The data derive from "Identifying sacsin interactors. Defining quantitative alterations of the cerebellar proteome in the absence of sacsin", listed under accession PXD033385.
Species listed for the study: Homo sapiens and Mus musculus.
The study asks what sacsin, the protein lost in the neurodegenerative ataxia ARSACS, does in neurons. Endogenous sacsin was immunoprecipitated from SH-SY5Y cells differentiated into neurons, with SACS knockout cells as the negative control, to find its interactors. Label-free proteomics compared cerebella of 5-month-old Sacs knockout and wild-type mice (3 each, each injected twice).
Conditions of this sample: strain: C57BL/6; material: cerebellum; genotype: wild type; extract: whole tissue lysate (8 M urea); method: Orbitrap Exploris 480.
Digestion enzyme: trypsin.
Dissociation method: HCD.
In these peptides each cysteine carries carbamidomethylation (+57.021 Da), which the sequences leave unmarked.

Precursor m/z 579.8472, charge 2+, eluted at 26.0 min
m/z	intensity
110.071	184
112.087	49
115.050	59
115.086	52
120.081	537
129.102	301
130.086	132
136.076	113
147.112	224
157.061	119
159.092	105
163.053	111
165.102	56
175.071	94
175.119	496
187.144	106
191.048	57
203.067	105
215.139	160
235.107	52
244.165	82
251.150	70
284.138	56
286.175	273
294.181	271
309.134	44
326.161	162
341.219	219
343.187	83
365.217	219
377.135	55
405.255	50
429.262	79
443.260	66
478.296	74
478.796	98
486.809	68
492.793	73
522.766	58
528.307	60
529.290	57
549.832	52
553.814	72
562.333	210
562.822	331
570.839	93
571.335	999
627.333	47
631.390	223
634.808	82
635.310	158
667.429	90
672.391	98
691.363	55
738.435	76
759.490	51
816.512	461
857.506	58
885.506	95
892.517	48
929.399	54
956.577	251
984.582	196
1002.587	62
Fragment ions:
mz,ion
175.119,y1 +R
631.390,y5
759.490,y6 +K
816.512,y7 +G
486.809,y8++ +R
343.187,b2 +WR
528.307,b4 +GK
738.435,b6 +PL
885.506,b7 +F
443.260,b7++
984.582,b8 +V
492.793,b8++
478.296,y8-NH3++
326.161,b2-NH3
956.577,a8
570.839,precursor-H2O++
571.335,precursor-NH3++
112.087,immonium R-NH3
120.081,immonium F
159.092,immonium W
Peptide matches: {"WRGKPLFVR": "firm"}
Molecular formula: C56H87N17O10 | Explained intensity: 46% | Bonds covered: 7 of 8 | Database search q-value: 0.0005 | Observed mass: 1157.680 Da | Residues whose order the peaks leave open: P5-L6